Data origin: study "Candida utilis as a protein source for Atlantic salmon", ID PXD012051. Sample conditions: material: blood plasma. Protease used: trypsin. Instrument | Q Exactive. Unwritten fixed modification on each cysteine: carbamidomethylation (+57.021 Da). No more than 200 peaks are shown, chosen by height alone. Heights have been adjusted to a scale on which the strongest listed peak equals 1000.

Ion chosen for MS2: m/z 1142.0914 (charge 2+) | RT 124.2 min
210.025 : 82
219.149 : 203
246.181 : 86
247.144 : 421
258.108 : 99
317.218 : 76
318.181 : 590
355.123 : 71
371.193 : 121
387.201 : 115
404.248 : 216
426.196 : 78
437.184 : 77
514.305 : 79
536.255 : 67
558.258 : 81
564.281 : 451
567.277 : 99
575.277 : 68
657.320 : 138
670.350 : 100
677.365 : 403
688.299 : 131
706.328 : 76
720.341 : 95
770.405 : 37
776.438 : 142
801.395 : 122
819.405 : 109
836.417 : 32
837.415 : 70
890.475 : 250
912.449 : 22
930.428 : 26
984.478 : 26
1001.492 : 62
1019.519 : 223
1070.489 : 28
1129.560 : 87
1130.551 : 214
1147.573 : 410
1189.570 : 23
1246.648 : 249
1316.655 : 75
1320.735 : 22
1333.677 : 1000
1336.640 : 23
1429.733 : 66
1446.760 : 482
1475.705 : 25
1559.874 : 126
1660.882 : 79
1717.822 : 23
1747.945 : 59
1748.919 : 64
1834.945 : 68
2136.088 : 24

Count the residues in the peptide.
The peptide has 21 residues.

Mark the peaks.
246.18  y2
317.22  y3
404.25  y4
564.28  y5
677.37  y6
776.44  y7
890.48  y8
1019.52  y9
1147.57  y10
1246.65  y11
1333.68  y12
1446.76  y13
1660.88  y15
1747.95  y16
1834.95  y17
247.14  b2
318.18  b3
536.26  b5
837.42  b8
1129.56  y10-H2O
1130.55  y10-NH3
1316.66  y12-NH3
1429.73  y13-NH3
706.33  b7-H2O
819.41  b8-H2O
219.15  a2
258.11  int(QE)
437.18  int(FAMS)

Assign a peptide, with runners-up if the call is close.
VFAMSSTLISVQENVLCSAVK [0.99]